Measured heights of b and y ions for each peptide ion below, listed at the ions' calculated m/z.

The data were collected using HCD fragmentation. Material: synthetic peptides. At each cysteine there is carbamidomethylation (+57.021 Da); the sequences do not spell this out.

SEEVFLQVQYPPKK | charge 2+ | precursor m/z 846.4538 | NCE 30
```
  m/z 147.1128, Int. 10.0 (y1)
  m/z 217.0819, Int. 39.9 (b2)
  m/z 346.1245, Int. 68.8 (b3)
  m/z 372.2605, Int. 9.4 (y3)
  m/z 445.1929, Int. 30.3 (b4)
  m/z 469.3133, Int. 100.0 (y4)
  m/z 592.2613, Int. 15.1 (b5)
  m/z 624.3610, Int. 7.6 (y10++)
  m/z 632.3766, Int. 20.0 (y5)
  m/z 673.8952, Int. 6.3 (y11++)
  m/z 705.3454, Int. 8.7 (b6)
  m/z 738.4165, Int. 6.4 (y12++)
  m/z 760.4352, Int. 16.7 (y6)
  m/z 833.4039, Int. 6.0 (b7)
  m/z 859.5036, Int. 29.6 (y7)
  m/z 932.4724, Int. 3.2 (b8)
  m/z 987.5622, Int. 42.3 (y8)
  m/z 1060.5310, Int. 2.9 (b9)
  m/z 1100.6462, Int. 45.8 (y9)
  m/z 1223.5942, Int. 6.5 (b10)
  m/z 1247.7147, Int. 54.9 (y10)
  m/z 1346.7831, Int. 11.1 (y11)
  m/z 1475.8257, Int. 2.0 (y12)
```

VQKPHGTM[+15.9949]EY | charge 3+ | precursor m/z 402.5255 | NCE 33
```
  m/z 182.0812, Int. 100.0 (y1)
  m/z 228.1343, Int. 62.7 (b2)
  m/z 295.6741, Int. 2.1 (b5++)
  m/z 324.1848, Int. 2.8 (b6++)
  m/z 356.2292, Int. 1.6 (b3)
  m/z 374.7086, Int. 38.5 (b7++)
  m/z 448.2263, Int. 19.6 (b8++)
  m/z 512.7477, Int. 12.7 (b9++)
  m/z 590.3409, Int. 3.8 (b5)
  m/z 748.4100, Int. 4.1 (b7)
```

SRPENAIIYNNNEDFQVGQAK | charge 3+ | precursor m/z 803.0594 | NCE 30
```
  m/z 147.1128, Int. 8.8 (y1)
  m/z 218.1499, Int. 21.0 (y2)
  m/z 244.1404, Int. 7.5 (b2)
  m/z 292.6430, Int. 1.4 (b5++)
  m/z 328.1616, Int. 17.1 (b6++)
  m/z 346.2085, Int. 6.4 (y3)
  m/z 384.7036, Int. 11.1 (b7++)
  m/z 403.2299, Int. 66.3 (y4)
  m/z 441.2456, Int. 8.7 (b8++)
  m/z 470.2358, Int. 4.3 (b4)
  m/z 502.2984, Int. 33.2 (y5)
  m/z 522.7773, Int. 3.1 (b9++)
  m/z 568.2725, Int. 1.4 (y10++)
  m/z 579.7988, Int. 2.0 (b10++)
  m/z 584.2787, Int. 9.7 (b5)
  m/z 630.3569, Int. 17.1 (y6)
  m/z 636.8202, Int. 7.8 (b11++)
  m/z 655.3158, Int. 60.1 (b6)
  m/z 693.8417, Int. 3.5 (b12++)
  m/z 758.3630, Int. 4.0 (b13++)
  m/z 763.8472, Int. 2.3 (y13++)
  m/z 768.3999, Int. 100.0 (b7)
  m/z 777.4254, Int. 23.4 (y7)
  m/z 815.8764, Int. 1.3 (b14++)
  m/z 881.4839, Int. 89.8 (b8)
  m/z 889.4106, Int. 1.6 (b15++)
  m/z 892.4523, Int. 35.0 (y8)
  m/z 1021.4949, Int. 19.1 (y9)
  m/z 1031.4849, Int. 1.7 (b18++)
  m/z 1044.5472, Int. 26.2 (b9)
  m/z 1135.5378, Int. 14.1 (y10)
  m/z 1158.5902, Int. 11.9 (b10)
  m/z 1249.5808, Int. 10.1 (y11)
  m/z 1272.6332, Int. 4.7 (b11)
  m/z 1363.6237, Int. 10.9 (y12)
  m/z 1386.6760, Int. 1.3 (b12)
  m/z 1526.6870, Int. 6.6 (y13)
```

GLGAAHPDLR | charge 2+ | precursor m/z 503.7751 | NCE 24
```
  m/z 171.1128, Int. 6.6 (b2)
  m/z 175.1190, Int. 3.9 (y1)
  m/z 228.1343, Int. 8.9 (b3)
  m/z 288.2030, Int. 100.0 (y2)
  m/z 299.1714, Int. 7.0 (b4)
  m/z 319.1745, Int. 10.3 (y5++)
  m/z 354.6930, Int. 7.0 (y6++)
  m/z 370.2085, Int. 7.4 (b5)
  m/z 390.2116, Int. 8.0 (y7++)
  m/z 403.2299, Int. 1.4 (y3)
  m/z 418.7223, Int. 49.0 (y8++)
  m/z 475.2643, Int. 4.8 (y9++)
  m/z 500.2827, Int. 49.0 (y4)
  m/z 507.2674, Int. 34.9 (b6)
  m/z 604.3202, Int. 0.5 (b7)
  m/z 637.3416, Int. 27.4 (y5)
  m/z 708.3787, Int. 19.3 (y6)
  m/z 719.3471, Int. 65.3 (b8)
  m/z 779.4158, Int. 3.1 (y7)
  m/z 832.4312, Int. 1.6 (b9)
  m/z 836.4373, Int. 18.5 (y8)
```

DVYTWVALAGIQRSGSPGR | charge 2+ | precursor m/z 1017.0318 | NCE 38
```
  m/z 175.1190, Int. 80.7 (y1)
  m/z 215.1026, Int. 81.0 (b2)
  m/z 329.1932, Int. 59.4 (y3)
  m/z 378.1660, Int. 87.1 (b3)
  m/z 416.2252, Int. 18.6 (y4)
  m/z 473.2467, Int. 26.1 (y5)
  m/z 479.2137, Int. 93.1 (b4)
  m/z 507.7756, Int. 7.0 (y10++)
  m/z 543.2941, Int. 11.4 (y11++)
  m/z 560.2787, Int. 46.5 (y6)
  m/z 599.8362, Int. 7.2 (y12++)
  m/z 635.3547, Int. 31.3 (y13++)
  m/z 665.2930, Int. 19.3 (b5)
  m/z 684.8890, Int. 15.8 (y14++)
  m/z 716.3798, Int. 7.6 (y7)
  m/z 764.3614, Int. 17.3 (b6)
  m/z 777.9286, Int. 28.6 (y15++)
  m/z 828.4525, Int. 33.7 (y16++)
  m/z 835.3985, Int. 20.4 (b7)
  m/z 909.9841, Int. 18.3 (y17++)
  m/z 959.5183, Int. 100.0 (y18++)
  m/z 1014.5439, Int. 10.4 (y10)
  m/z 1085.5811, Int. 20.2 (y11)
  m/z 1198.6650, Int. 17.5 (y12)
  m/z 1269.7021, Int. 22.2 (y13)
  m/z 1368.7706, Int. 10.5 (y14)
```

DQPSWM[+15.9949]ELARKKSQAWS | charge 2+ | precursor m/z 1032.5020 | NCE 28
```
  m/z 244.0928, Int. 18.3 (b2)
  m/z 428.1776, Int. 3.7 (b4)
  m/z 578.2569, Int. 5.1 (y5)
  m/z 706.3519, Int. 10.9 (y6)
  m/z 743.8772, Int. 7.3 (b12++)
  m/z 818.9169, Int. 7.5 (y13++)
  m/z 834.4468, Int. 4.1 (y7)
  m/z 851.4225, Int. 18.0 (b14++)
  m/z 886.9410, Int. 42.9 (b15++)
  m/z 910.9592, Int. 100.0 (y15++)
  m/z 974.9885, Int. 62.6 (y16++)
  m/z 979.9807, Int. 68.2 (b16++)
  m/z 1061.5851, Int. 7.5 (y9)
  m/z 1174.6691, Int. 6.5 (y10)
  m/z 1486.7471, Int. 5.7 (b12)
```

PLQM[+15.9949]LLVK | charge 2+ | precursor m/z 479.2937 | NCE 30
```
  m/z 147.1128, Int. 77.8 (y1)
  m/z 211.1441, Int. 55.4 (b2)
  m/z 246.1812, Int. 37.7 (y2)
  m/z 339.2027, Int. 29.0 (b3)
  m/z 359.2653, Int. 13.4 (y3)
  m/z 430.7673, Int. 8.8 (y7++)
  m/z 472.3493, Int. 11.9 (y4)
  m/z 486.2381, Int. 30.1 (b4)
  m/z 599.3221, Int. 52.9 (b5)
  m/z 619.3848, Int. 23.8 (y5)
  m/z 712.4062, Int. 34.8 (b6)
  m/z 747.4433, Int. 100.0 (y6)
  m/z 811.4746, Int. 11.7 (b7)
  m/z 860.5274, Int. 70.7 (y7)
```

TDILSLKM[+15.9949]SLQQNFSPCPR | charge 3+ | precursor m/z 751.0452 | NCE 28
```
  m/z 175.1190, Int. 8.8 (y1)
  m/z 217.0819, Int. 38.5 (b2)
  m/z 265.1312, Int. 10.9 (y4++)
  m/z 272.1717, Int. 17.4 (y2)
  m/z 330.1660, Int. 78.3 (b3)
  m/z 432.2024, Int. 6.5 (y3)
  m/z 443.2500, Int. 19.6 (b4)
  m/z 529.2551, Int. 88.3 (y4)
  m/z 616.2872, Int. 100.0 (y5)
  m/z 623.8392, Int. 4.5 (b11++)
  m/z 643.3661, Int. 9.1 (b6)
  m/z 687.8685, Int. 5.4 (b12++)
  m/z 740.8372, Int. 4.4 (y12++)
  m/z 744.8900, Int. 5.0 (b13++)
  m/z 763.3556, Int. 70.3 (y6)
  m/z 804.8847, Int. 28.0 (y13++)
  m/z 818.4242, Int. 20.3 (b14++)
  m/z 861.4267, Int. 16.6 (y14++)
  m/z 861.9402, Int. 11.5 (b15++)
  m/z 877.3985, Int. 73.3 (y7)
  m/z 904.9427, Int. 42.9 (y15++)
  m/z 918.4965, Int. 7.0 (b8)
  m/z 961.4847, Int. 36.3 (y16++)
  m/z 1005.4571, Int. 64.5 (y8)
  m/z 1018.0268, Int. 12.5 (y17++)
  m/z 1118.6125, Int. 16.4 (b10)
  m/z 1133.5156, Int. 25.2 (y9)
  m/z 1246.6711, Int. 16.5 (b11)
  m/z 1333.6317, Int. 6.1 (y11)
```

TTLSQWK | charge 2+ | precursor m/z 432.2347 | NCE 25
```
  m/z 147.1128, Int. 12.2 (y1)
  m/z 203.1026, Int. 39.0 (b2)
  m/z 316.1867, Int. 0.7 (b3)
  m/z 331.1870, Int. 3.4 (y5++)
  m/z 333.1921, Int. 11.5 (y2)
  m/z 381.7109, Int. 3.1 (y6++)
  m/z 403.2187, Int. 0.7 (b4)
  m/z 461.2507, Int. 4.1 (y3)
  m/z 548.2827, Int. 46.4 (y4)
  m/z 661.3668, Int. 100.0 (y5)
  m/z 762.4145, Int. 14.8 (y6)
```

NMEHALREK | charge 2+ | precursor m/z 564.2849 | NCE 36
```
  m/z 147.1128, Int. 100.0 (y1)
  m/z 246.0907, Int. 17.0 (b2)
  m/z 377.2219, Int. 46.4 (y6++)
  m/z 432.2565, Int. 11.3 (y3)
  m/z 545.3406, Int. 18.7 (y4)
  m/z 616.3777, Int. 67.9 (y5)
  m/z 753.4366, Int. 75.6 (y6)
  m/z 882.4792, Int. 48.6 (y7)
```